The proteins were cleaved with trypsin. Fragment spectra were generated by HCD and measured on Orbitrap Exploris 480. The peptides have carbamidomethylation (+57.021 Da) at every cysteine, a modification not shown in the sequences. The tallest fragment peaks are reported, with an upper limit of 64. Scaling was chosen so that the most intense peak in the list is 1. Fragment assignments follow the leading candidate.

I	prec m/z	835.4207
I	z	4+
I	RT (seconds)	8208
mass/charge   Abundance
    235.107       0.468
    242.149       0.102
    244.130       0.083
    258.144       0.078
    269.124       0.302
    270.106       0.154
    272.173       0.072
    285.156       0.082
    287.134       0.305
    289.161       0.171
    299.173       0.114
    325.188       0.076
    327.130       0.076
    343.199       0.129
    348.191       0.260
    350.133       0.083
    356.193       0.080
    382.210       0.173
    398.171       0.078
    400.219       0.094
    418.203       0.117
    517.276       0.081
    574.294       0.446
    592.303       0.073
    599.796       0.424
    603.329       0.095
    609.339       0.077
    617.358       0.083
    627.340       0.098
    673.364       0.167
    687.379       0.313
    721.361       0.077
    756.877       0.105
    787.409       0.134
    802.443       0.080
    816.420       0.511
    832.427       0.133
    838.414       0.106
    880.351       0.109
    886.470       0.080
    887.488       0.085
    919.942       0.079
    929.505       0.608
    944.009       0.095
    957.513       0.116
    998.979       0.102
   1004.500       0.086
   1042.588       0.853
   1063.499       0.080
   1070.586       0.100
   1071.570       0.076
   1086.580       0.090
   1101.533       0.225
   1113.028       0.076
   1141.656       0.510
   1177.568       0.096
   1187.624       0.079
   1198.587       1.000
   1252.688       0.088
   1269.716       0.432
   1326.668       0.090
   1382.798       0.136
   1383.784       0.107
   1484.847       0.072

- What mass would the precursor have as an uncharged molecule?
  With 1.00728 as the proton mass, (m/z − 1.00728) × 4 = 3337.654 Da.

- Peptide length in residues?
  Its length is 31 residues.

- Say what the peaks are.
  272.173: y2 +PR | 603.329: y5 +SIM | 832.427: y7 +TQ | 1004.500: y9 +GD | 1101.533: y10 +P | 1198.587: y11 +P | 599.796: y11 2+ | 1326.668: y12 +K | 721.361: y13 2+ +D | 756.877: y14 2+ +A | 838.414: y15 2+ +Y | 919.942: y16 2+ +Y | 998.979: y18 2+ +SA | 1063.499: y19 2+ +E | 1113.028: y20 2+ +V | 235.107: b2 +AY | 348.191: b3 +L | 617.358: b6 +VGI | 802.443: b8 +AN | 1187.624: b23-H2O 2+ | 242.149: internal-GIA | 270.106: internal-PGD | 299.173: internal-IAN | 350.133: internal-YAD | 356.193: internal-GIAN | 398.171: internal-AYY

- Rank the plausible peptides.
  AYLVGIANLAQVESAYYADKPPGDTQSIMPR (99%)
Likely also present: GQTLQVLLELGVEGGR [z=2] - 287.134: b3 | 289.161: y3 | 400.219: b4 | 418.203: y4 | 517.276: y5 | 574.294: y6 | 687.379: y7 | 816.420: y8 | 929.505: y9 | 1042.588: y10 | 1141.656: y11 | 1269.716: y12 | 1382.798: y13